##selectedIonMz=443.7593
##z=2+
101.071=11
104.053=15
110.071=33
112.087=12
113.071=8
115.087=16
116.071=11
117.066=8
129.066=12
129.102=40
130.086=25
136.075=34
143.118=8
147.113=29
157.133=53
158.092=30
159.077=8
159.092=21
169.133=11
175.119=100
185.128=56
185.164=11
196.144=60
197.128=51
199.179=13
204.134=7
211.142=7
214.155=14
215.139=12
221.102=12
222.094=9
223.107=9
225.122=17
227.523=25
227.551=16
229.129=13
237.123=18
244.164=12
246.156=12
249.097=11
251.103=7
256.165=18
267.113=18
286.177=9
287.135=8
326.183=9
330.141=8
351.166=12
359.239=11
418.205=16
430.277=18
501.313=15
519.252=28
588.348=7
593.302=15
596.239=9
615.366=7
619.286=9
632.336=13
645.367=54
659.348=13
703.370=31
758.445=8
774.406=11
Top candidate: QLGSAALAR
Conf.: confident, 99%
Chemical formula: C37H67N13O12
Monoisotopic mass: 885.5032 Da
Error: +0.9 ppm
Intensity explained: 28%
Neutral mass: 885.504 Da
Order taken from the database: none
Peak labels:
101.071,a1
112.087,Imm-R-NH3
158.092,y1-NH3
175.119,y1
214.155,a2
225.122,b2-NH3
229.129,y2-NH3
246.156,y2
256.165,int(AAL)
287.135,int(GSAA)
359.239,y3
430.277,y4
501.313,y5
588.348,y6
645.367,y7
758.445,y8

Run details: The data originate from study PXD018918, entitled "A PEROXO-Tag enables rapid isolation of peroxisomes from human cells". This sample is of Homo sapiens origin. Sample details: strain: HEK293T; material: whole-cell lysate; extract: none (whole-cell digest); pool: Control-PEROXO and HA-PEROXO cells combined, high pH fractionated. Enzymatic digestion was performed using trypsin. Instrument used: Q Exactive HF-X.